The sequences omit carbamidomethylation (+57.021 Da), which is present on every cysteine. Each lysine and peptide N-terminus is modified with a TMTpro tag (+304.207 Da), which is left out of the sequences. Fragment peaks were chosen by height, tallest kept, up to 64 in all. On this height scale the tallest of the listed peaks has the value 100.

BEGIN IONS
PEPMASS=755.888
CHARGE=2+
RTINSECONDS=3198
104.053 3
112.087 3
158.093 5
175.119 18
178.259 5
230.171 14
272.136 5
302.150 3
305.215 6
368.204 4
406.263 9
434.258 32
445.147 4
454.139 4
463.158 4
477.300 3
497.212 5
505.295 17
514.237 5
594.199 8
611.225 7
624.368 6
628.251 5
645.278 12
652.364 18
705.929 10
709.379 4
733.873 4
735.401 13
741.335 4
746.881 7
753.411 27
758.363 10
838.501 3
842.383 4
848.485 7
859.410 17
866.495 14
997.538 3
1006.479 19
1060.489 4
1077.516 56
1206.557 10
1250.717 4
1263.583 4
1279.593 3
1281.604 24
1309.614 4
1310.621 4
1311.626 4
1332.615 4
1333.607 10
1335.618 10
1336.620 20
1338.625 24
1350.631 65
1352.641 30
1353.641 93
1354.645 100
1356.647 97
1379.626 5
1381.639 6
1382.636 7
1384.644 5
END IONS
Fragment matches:
1077.516	y9
434.258	b1
753.411	b4
1006.479	y8
175.119	y1
652.364	b3
505.295	b2
859.410	y7
866.495	b5
735.401	b4-H2O
645.278	y5
758.363	y6
406.263	a1
746.881	precursor-H2O²⁺
848.485	b5-H2O
305.215	cleaved tag
624.368	a3
514.237	y4
628.251	y5-NH3
158.093	y1-NH3
497.212	y4-NH3
272.136	y2-NH3
842.383	y7-NH3
741.335	y6-NH3
1060.489	y9-NH3
477.300	a2
112.087	immonium R-NH3
104.053	immonium M
838.501	a5
997.538	b6
Call: EAFTIMD(-h2o)QNR [probable]
Modifications: dehydration on D7 | Chemical formula: C59[13C]7H104N16[15N]2O20S | Calculated monoisotopic mass: 1509.7571 Da | Bonds covered: 7 of 9 | Order not shown by the fragments: D7-N9

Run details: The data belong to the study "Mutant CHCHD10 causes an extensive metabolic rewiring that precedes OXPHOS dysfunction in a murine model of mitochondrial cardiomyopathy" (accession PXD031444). Biological source: Mus musculus. Conditions of this sample: material: heart. The proteins had been digested by trypsin. Acquired on Orbitrap Fusion Lumos with HCD.